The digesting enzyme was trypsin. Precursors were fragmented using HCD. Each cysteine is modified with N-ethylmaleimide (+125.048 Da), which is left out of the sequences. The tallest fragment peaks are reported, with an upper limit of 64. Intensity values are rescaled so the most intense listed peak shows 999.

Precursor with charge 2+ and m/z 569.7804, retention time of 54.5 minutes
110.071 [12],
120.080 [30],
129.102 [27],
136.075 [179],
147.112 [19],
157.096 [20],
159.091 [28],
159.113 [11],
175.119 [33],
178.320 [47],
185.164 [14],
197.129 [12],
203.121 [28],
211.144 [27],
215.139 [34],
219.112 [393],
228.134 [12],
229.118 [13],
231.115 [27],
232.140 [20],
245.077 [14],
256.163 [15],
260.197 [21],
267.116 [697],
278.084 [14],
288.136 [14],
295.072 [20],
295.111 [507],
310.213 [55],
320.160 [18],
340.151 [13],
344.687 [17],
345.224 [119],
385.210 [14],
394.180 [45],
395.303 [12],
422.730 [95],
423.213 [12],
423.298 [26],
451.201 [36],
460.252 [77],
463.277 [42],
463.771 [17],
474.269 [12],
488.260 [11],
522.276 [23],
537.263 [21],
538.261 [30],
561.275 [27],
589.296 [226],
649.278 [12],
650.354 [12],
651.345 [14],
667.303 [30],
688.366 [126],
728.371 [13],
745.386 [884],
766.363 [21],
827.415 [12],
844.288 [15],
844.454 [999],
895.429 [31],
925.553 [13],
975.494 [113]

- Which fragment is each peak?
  [(175.119, "y1 +R"), (232.140, "y2 +G"), (345.224, "y3 +L"), (460.252, "y4 +D"), (589.296, "y5 +E"), (688.366, "y6 +V"), (344.687, "y6++"), (745.386, "y7 +G"), (844.454, "y8 +V"), (422.730, "y8++"), (975.494, "y9 +M"), (295.111, "b2 +YM"), (394.180, "b3 +V"), (451.201, "b4 +G"), (267.116, "a2"), (561.275, "p-NH3++"), (129.102, "int(VG-CO)"), (157.096, "int(VG)"), (203.121, "int(MV-CO)"), (229.118, "int(VE)"), (231.115, "int(MV)"), (245.077, "int(ED)"), (288.136, "int(MVG)"), (385.210, "int(VGVE)"), (136.075, "Imm-Y")]

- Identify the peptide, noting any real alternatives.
  - YMVGVEDLGR (prob. 99%)

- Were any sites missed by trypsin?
  No site was missed.

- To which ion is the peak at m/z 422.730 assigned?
  At m/z 422.730 the ion is y8++, which denotes the last 8 residues (VGVEDLGR), charge 2+.

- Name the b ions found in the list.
  b2, b3 and b4.

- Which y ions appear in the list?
  y1, y2, y3, y4, y5, y6, y7, y8 and y9.